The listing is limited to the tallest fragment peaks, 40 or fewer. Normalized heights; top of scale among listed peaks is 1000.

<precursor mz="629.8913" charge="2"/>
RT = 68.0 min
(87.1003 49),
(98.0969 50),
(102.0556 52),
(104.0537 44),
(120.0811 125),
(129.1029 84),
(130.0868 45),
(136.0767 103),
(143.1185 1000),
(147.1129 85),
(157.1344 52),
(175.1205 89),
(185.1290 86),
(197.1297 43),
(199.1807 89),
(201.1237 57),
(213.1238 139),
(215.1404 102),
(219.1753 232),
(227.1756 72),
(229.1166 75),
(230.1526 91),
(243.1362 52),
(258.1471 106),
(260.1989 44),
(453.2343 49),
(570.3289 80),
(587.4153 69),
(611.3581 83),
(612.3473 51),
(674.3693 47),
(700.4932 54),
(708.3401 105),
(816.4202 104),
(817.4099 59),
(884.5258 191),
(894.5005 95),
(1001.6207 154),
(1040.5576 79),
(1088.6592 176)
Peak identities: 143.12 = a(1), 1088.66 = y(10), 1001.62 = y(9), 258.15 = b(2), 215.14 = internal-LT, 230.15 = a(2), 199.18 = internal-LL-CO, 147.11 = y(1), 129.10 = y(1)-H2O, 227.18 = internal-LL, 587.42 = y(5), 700.49 = y(6), 130.09 = y(1)-NH3, 260.20 = y(2), 197.13 = internal-LT-H2O
First choice: [+57.0215]-LSSDVLTLLIK [0.85]
Modified residues: carbamidomethylation on the N-terminus; Calculated monoisotopic mass: 1257.7544 Da; Mass error: +10.8 ppm; Bond coverage: 6 of 10; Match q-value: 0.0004; Protein match: Lon protease homolog, mitochondrial (LONP1, P36776); Position in protein: 691-701; Observed mass: 1257.768 Da; Residues the ladder does not order: S3-V5, T7-L9

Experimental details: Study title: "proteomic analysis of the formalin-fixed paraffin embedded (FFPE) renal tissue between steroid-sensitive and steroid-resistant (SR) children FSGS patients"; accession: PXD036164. organism=Homo sapiens. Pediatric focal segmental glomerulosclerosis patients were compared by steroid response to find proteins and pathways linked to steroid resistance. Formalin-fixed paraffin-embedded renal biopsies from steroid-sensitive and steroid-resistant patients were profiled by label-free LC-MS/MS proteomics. Recorded for this sample: material: kidney biopsy, formalin-fixed paraffin-embedded; clinical group: focal segmental glomerulosclerosis (children). The proteins were cleaved with trypsin. Peptides were fragmented with HCD and the spectra were recorded on Q Exactive HF.